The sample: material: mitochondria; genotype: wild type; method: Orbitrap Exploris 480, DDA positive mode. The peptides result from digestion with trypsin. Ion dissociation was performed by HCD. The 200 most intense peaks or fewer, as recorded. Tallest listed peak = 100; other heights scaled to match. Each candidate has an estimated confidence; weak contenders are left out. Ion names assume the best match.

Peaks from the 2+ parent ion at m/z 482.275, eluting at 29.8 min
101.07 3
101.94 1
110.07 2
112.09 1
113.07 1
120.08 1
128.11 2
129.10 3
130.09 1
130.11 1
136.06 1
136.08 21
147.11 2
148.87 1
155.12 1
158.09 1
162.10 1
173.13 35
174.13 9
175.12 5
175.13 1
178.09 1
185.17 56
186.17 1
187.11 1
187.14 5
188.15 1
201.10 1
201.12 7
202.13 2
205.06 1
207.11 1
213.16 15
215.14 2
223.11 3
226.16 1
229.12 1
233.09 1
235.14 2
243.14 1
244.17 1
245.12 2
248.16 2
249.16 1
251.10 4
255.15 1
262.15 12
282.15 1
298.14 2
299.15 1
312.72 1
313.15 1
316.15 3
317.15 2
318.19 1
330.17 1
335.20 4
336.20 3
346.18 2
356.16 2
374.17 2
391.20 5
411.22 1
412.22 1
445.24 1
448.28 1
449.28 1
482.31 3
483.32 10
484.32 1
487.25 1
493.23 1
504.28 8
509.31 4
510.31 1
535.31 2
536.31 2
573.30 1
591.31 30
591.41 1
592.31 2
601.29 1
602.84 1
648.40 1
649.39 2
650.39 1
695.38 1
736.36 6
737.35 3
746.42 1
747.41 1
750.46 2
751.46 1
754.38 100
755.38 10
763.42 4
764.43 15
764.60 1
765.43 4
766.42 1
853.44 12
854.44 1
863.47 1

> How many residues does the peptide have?
9 residues in total.

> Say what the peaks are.
147.11 y1 +K, 248.16 y2 +T, 335.20 y3 +S, 448.28 y4 +I, 535.31 y5 +S, 648.40 y6 +L, 763.42 y7 +D, 201.12 b2 +TV, 316.15 b3 +D, 129.10 y1-H2O, 130.09 y1-NH3, 298.14 b3-H2O, 411.22 b4-H2O, 173.13 a2, 130.11 y1-H2O iso1, 174.13 a2 iso1, 175.13 a2 iso2, 202.13 b2 iso1, 249.16 y2 iso1, 412.22 b4-H2O iso1

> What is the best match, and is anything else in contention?
TVDLSISTK, confident, 99%

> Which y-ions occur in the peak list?
y1, y2, y3, y4, y5, y6 and y7.

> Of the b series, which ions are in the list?
b2 and b3.